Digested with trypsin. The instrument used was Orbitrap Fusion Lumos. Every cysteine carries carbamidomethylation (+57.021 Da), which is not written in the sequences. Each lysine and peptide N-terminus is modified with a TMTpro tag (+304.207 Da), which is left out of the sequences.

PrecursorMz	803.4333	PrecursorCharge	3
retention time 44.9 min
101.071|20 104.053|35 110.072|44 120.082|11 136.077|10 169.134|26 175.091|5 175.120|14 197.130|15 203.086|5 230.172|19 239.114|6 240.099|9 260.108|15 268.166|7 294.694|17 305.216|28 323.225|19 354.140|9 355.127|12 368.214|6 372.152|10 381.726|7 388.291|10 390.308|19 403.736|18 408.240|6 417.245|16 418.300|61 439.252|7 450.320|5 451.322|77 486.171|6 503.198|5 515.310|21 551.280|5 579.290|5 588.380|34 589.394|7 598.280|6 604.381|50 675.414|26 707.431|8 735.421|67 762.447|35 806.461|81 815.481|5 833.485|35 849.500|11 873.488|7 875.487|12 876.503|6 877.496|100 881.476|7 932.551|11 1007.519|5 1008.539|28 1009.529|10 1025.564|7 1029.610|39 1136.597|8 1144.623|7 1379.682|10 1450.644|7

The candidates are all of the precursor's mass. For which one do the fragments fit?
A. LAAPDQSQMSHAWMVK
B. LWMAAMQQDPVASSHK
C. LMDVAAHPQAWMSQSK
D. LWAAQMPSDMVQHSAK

B

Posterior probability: 99%
Explained peaks:
  101.071 Q immonium
  104.053 M immonium
  110.072 H immonium
  169.134 internal PV-CO
  175.091 internal MA-CO
  197.130 internal PV
  203.086 internal MA
  260.108 internal MQ
  268.166 internal PVA
  294.694 y2²⁺
  305.216 tag ion
  372.152 internal QQD
  381.726 y4²⁺
  390.308 a1
  408.240 y5-H2O²⁺
  417.245 y5²⁺
  418.300 b1
  451.322 y1
  515.310 y7²⁺
  579.290 internal PVASSH
  588.380 y2
  604.381 b2
  675.414 y3
  707.431 a3
  735.421 b3
  762.447 y4
  806.461 b4
  815.481 y5-H2O
  833.485 y5
  849.500 a5
  877.496 b5
  932.551 y6
  1008.539 b6
  1029.610 y7
  1136.597 b7
  1144.623 y8
  1379.682 b9